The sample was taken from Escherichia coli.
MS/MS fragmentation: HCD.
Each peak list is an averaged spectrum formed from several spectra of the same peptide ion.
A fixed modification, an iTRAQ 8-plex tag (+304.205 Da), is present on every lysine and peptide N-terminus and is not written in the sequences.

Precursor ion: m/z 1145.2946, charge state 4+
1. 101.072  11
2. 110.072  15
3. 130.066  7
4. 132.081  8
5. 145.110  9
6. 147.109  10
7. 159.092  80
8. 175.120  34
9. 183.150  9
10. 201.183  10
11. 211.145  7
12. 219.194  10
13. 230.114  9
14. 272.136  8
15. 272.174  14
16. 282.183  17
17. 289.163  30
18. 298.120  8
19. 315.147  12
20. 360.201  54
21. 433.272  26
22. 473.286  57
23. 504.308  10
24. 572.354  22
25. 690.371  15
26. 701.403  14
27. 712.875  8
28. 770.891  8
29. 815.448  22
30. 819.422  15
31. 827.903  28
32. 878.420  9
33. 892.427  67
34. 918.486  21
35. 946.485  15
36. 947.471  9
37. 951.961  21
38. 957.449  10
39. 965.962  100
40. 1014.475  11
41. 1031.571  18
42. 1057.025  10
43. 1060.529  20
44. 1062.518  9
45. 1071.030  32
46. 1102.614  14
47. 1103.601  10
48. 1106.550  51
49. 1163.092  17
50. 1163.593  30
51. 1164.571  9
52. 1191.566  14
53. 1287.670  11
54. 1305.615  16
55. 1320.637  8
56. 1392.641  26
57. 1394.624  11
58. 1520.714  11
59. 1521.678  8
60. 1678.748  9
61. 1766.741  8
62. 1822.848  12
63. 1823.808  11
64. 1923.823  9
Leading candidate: QAADEVLAGQHDDEFPLAIW(ox)QTGSGTQSNMNMNEVLANR
Chance of being right: 99%
Molecular formula: C186[13C]7H301N56[15N]O68S2; Calculated mass: 4577.1494 Da; Bond coverage: 31 of 38; Organism: Escherichia coli
Interpreted peaks:
mz,ion
101.072,imm(Q)
110.072,imm(H)
159.092,imm(W)
175.120,y1
183.150,internal-PL-CO
211.145,internal-PL
230.114,internal-QT
272.136,y2-NH3
282.183,internal-PLA
289.163,y2
360.201,y3
433.272,b1
473.286,y4
504.308,b2
572.354,y5
690.371,b4
701.403,y6
712.875,b11^2+
815.448,y7
819.422,b5
827.903,b13^2+
892.427,b14^2+
918.486,b6
946.485,y8
957.449,b15-NH3^2+
965.962,b15^2+
1014.475,b16^2+
1031.571,b7
1060.529,y9
1062.518,b17-NH3^2+
1071.030,b17^2+
1102.614,b8
1103.601,b8 13C
1106.550,b18^2+
1163.092,b19^2+
1163.593,b19^2+ 13C
1191.566,y10
1287.670,b10
1305.615,y11
1392.641,y12
1520.714,y13
1678.748,y15
1822.848,y17